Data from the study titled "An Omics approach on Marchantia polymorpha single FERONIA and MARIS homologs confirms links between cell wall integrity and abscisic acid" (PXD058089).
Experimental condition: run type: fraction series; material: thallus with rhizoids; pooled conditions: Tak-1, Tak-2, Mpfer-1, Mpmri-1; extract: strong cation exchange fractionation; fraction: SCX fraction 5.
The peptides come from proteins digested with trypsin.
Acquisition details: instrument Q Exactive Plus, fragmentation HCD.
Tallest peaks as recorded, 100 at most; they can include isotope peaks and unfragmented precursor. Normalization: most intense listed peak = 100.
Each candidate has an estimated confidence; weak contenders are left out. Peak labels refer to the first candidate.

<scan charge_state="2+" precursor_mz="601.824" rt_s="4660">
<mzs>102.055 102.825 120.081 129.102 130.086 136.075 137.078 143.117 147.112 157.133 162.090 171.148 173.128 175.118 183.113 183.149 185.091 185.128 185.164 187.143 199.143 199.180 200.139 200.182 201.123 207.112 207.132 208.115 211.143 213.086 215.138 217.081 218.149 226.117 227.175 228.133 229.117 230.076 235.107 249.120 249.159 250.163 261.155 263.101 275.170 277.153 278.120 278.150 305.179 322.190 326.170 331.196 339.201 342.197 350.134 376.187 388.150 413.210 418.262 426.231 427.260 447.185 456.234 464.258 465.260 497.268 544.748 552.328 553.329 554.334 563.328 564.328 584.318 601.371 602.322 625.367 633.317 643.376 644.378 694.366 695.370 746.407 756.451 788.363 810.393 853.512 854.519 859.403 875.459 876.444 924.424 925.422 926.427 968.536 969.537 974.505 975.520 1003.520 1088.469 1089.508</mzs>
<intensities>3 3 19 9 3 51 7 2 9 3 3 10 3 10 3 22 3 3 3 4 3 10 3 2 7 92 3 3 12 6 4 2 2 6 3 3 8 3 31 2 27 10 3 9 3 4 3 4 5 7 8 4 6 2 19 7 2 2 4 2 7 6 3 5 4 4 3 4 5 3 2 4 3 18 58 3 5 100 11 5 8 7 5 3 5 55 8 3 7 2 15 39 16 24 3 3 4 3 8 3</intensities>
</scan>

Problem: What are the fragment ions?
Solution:
643.38,y6
207.11,a2
853.51,y8
235.11,b2
968.54,y9
183.15,PI-CO internal
350.13,b3
120.08,imm(F)
211.14,PI internal
644.38,y6+i
147.11,y1
129.10,y1-H2O
263.10,FD internal
326.17,DPI internal
854.52,y8+i
322.19,y6(2+)
427.26,y8(2+)
201.12,y2-NH3
213.09,DP internal
226.12,PQ internal
339.20,IPQ internal
447.19,b4
756.45,y7
305.18,y3
418.26,y4
497.27,PQLSA internal
208.12,a2+i
130.09,y1-NH3
625.37,y6-H2O
185.09,DP-CO internal
969.54,y9+i
200.14,y2-H2O
426.23,PQLS internal
218.15,y2

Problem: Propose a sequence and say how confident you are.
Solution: SFDPIPQLSAK, secure

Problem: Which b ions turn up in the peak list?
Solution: b2, b3 and b4.

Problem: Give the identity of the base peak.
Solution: The peak at m/z 643.376 is y6: the last 6 residues (PQLSAK), charge 1+.